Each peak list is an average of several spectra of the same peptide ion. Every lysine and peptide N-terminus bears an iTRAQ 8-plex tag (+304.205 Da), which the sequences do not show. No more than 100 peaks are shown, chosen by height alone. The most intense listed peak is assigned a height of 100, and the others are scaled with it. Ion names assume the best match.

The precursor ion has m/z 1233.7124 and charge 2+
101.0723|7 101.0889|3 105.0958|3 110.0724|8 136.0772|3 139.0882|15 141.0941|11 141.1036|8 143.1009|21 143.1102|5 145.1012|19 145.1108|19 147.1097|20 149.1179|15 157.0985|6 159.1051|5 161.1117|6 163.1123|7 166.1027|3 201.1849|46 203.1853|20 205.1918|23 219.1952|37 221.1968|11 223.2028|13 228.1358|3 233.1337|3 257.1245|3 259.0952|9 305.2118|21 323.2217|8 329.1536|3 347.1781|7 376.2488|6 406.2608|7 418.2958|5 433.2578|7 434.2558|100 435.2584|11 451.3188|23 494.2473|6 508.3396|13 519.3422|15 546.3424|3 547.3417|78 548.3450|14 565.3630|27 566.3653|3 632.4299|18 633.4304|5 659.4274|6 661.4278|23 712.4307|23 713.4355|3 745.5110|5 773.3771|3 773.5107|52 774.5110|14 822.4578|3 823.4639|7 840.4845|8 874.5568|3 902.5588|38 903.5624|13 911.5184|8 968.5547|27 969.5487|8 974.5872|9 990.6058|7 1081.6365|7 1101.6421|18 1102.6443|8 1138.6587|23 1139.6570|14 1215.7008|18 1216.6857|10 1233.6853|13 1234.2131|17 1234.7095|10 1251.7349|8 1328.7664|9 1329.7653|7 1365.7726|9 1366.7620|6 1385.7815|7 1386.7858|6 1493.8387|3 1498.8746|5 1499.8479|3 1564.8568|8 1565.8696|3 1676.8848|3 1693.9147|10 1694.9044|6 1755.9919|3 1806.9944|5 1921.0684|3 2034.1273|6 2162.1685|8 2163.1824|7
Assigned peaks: 101.0723: Imm-Q | 228.1358: internal-NL | 257.1245: internal-GAQ | 305.2118: cleaved tag | 406.2608: a1 | 434.2558: b1 | 435.2584: b1 isotope | 451.3188: y1 | 508.3396: y2 | 519.3422: a2 | 547.3417: b2 | 548.3450: b2 isotope | 565.3630: y3 | 566.3653: y3 isotope | 632.4299: a3 | 633.4304: a3 isotope | 712.4307: y4 | 713.4355: y4 isotope | 745.5110: a4 | 773.5107: b4 | 774.5110: b4 isotope | 823.4639: y5-NH3 | 840.4845: y5 | 874.5568: a5 | 902.5588: b5 | 903.5624: b5 isotope | 911.5184: y6 | 968.5547: y7 | 969.5487: y7 isotope | 1081.6365: y8 | 1101.6421: b7 | 1102.6443: b7 isotope | 1138.6587: y9 | 1139.6570: y9 isotope | 1215.7008: b8 | 1216.6857: b8 isotope | 1251.7349: y10 | 1328.7664: b9 | 1329.7653: b9 isotope | 1365.7726: y11 | 1366.7620: y11 isotope | 1385.7815: b10 | 1386.7858: b10 isotope | 1493.8387: y12 | 1498.8746: b11 | 1564.8568: y13 | 1565.8696: y13 isotope | 1676.8848: y14-NH3 | 1693.9147: y14 | 1694.9044: y14 isotope | 1806.9944: y15
Interpretation: ELLIEAQNLGLGAQFGGK (secure, 99%)
Bond coverage: 17 of 17
Protein match: Fumarate hydratase class I, aerobic (fumA, P0AC33)
Protein positions: 275-292
Protein's organism: Escherichia coli

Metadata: In terms of species, the sample is from Escherichia coli. The fragments were produced by HCD.